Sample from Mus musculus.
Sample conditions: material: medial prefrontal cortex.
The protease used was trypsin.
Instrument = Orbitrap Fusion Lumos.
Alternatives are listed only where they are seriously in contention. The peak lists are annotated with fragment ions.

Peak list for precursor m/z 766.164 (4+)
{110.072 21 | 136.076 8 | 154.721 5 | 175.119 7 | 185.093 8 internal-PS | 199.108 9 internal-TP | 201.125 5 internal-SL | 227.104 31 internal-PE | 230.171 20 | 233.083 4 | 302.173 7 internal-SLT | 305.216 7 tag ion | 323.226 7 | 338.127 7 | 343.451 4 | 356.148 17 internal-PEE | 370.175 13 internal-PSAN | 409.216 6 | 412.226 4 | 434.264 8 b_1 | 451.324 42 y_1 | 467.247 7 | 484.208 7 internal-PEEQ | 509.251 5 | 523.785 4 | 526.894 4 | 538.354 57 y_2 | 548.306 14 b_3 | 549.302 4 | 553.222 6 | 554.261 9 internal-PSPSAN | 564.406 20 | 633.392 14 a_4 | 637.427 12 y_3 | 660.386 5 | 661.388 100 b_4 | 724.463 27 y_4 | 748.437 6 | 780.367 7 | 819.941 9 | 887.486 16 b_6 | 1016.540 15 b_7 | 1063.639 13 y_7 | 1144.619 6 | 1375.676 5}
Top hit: [+304.2071]-EGGLPEEQSLTPSPSANPEISVSK[+304.2071] (prob. 0.90)
Molecular formula: C120[13C]14H219N29[15N]4O47; Monoisotopic mass: 3060.6112 Da; Explained intensity: 70%; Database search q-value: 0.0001; From protein: LIM and calponin homology domains-containing protein 1 (Limch1, Q3UH68); Residues: 889-912